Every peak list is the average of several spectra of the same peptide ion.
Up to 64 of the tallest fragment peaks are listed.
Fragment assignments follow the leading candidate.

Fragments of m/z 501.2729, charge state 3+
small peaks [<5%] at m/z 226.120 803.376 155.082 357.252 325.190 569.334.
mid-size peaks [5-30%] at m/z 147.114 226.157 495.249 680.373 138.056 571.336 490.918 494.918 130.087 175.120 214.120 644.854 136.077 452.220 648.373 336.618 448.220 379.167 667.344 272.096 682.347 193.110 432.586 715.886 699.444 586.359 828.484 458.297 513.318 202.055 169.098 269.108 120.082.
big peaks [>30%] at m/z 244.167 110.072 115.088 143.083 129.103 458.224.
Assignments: {"y1 +K": 147.114, "y2 +P": 244.167, "y3 +I": 357.252, "y4 +T": 458.297, "y5 +Q": 586.359, "y6 +L": 699.444, "y7 +E": 828.484, "y10²⁺ +ANK": 571.336, "y11²⁺ +M[Oxidation]": 644.854, "y12²⁺ +A": 680.373, "y13²⁺ +A": 715.886, "b2 +AA": 143.083, "b3 +A": 214.120, "b8": 803.376, "y1-H2O": 129.103, "y1-NH3": 130.087, "y2-H2O": 226.157, "y5-NH3": 569.334, "y12-CH4SO²⁺": 648.373, "a2": 115.088}
Candidate: AAAM[Oxidation]ANKELQTIPK
Posterior probability: 99%
Modified residues: oxidation on M4
Elemental formula: C64H112N18O21S
Share of listed intensity explained: 59%
Bond coverage: 11 of 13
Order taken from the database: A5-K7

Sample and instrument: The sample was obtained from Escherichia coli. Spectra were acquired by HCD fragmentation.